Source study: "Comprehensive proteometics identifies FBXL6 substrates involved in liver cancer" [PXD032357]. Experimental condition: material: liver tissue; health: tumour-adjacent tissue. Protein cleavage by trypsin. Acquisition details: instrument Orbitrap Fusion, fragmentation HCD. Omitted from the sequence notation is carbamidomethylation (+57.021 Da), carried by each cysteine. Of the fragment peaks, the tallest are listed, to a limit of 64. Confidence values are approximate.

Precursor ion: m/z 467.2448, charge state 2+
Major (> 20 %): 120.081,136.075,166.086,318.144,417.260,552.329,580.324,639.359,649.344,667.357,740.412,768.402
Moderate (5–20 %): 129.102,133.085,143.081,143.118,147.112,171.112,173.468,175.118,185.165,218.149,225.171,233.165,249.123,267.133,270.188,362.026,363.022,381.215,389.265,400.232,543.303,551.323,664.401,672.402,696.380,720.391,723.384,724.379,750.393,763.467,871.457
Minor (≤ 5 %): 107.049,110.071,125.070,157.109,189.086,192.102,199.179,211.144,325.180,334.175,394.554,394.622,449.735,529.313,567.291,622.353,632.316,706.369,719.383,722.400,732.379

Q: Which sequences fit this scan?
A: RLFYSTF, probability 95%

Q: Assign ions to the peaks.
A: 166.086 is y_1, 267.133 is y_2, 270.188 is b_2, 417.260 is b_3, 580.324 is b_4, 667.357 is b_5, 768.402 is b_6, 249.123 is y_2-H2O, 400.232 is b_3-NH3, 649.344 is b_5-H2O, 325.180 is b_5-H2O++, 750.393 is b_6-H2O, 389.265 is a_3, 552.329 is a_4, 639.359 is a_5, 740.412 is a_6, 189.086 is internal ST, 120.081 is F immonium, 136.075 is Y immonium